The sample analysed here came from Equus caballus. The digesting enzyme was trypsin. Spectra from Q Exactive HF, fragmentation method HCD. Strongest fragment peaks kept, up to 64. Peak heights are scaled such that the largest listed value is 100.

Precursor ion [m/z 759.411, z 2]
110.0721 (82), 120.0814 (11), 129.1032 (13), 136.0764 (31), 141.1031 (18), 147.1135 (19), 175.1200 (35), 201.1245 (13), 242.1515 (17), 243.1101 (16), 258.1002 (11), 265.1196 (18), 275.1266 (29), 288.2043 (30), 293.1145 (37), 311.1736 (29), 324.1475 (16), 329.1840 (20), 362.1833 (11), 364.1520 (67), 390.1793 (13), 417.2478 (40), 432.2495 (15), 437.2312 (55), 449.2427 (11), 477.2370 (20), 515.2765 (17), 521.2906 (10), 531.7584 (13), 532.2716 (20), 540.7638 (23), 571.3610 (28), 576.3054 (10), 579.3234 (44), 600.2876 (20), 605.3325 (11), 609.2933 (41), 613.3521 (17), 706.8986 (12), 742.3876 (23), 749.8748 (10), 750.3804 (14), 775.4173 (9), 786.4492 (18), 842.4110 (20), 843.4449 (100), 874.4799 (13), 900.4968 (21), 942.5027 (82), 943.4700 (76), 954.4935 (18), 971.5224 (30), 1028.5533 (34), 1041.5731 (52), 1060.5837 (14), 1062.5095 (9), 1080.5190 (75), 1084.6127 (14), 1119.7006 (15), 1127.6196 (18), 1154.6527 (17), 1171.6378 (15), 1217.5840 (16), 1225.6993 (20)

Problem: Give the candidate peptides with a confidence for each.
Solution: YEALVVTHESTIR (90%)

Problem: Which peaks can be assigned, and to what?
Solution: 110.07 -> H immonium | 136.08 -> Y immonium | 175.12 -> y(1) | 265.12 -> a(2) | 288.20 -> y(2) | 293.11 -> b(2) | 364.15 -> b(3) | 449.24 -> a(4) | 477.24 -> b(4) | 521.29 -> y(9)(2+) | 576.31 -> b(5) | 605.33 -> y(5) | 613.35 -> y(11)(2+) | 742.39 -> y(6) | 942.50 -> y(8) | 1041.57 -> y(9) | 1154.65 -> y(10) | 1225.70 -> y(11)

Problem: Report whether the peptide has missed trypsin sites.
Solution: None.

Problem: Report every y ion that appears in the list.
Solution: y1, y2, y5, y6, y8, y9, y10 and y11.

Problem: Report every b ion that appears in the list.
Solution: b2, b3, b4 and b5.

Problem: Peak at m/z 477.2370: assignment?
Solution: The signal at m/z 477.2370 is annotated b(4): the first 4 residues (YEAL), charge 1+.